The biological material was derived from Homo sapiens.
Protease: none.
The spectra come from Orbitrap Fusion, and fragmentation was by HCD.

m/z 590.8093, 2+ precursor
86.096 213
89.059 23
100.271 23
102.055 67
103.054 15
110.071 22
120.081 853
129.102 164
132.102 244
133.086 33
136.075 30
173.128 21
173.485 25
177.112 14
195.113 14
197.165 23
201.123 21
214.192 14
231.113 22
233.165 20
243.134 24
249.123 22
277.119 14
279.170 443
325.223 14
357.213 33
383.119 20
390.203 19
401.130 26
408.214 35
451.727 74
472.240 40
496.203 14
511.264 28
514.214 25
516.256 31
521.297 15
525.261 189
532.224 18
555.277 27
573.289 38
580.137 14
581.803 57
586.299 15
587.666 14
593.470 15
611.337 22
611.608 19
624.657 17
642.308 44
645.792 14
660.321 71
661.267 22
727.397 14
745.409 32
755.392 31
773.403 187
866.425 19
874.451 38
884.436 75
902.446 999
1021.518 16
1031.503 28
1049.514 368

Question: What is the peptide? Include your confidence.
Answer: KLDDTSLEFL [very strong, 99%]

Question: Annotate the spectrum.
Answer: 132.102 [y1], 279.170 [y2], 408.214 [y3], 521.297 [y4], 357.213 [b3], 472.240 [b4], 573.289 [b5], 660.321 [b6], 773.403 [b7], 902.446 [b8], 451.727 [b8²⁺], 1049.514 [b9], 525.261 [b9²⁺], 390.203 [y3-H2O], 555.277 [b5-H2O], 642.308 [b6-H2O], 755.392 [b7-H2O], 884.436 [b8-H2O], 1031.503 [b9-H2O], 516.256 [b9-H2O²⁺], 214.192 [a2], 745.409 [a7], 874.451 [a8], 1021.518 [a9], 581.803 [prec-H2O²⁺], 173.128 [internal SL-CO], 201.123 [internal SL], 243.134 [internal LE], 249.123 [internal EF-CO], 277.119 [internal EF], 86.096 [L/I immonium], 102.055 [E immonium], 120.081 [F immonium]

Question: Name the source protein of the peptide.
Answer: F-box/LRR-repeat protein 4 (FBXL4, Q9UKA2), residues 331 to 340.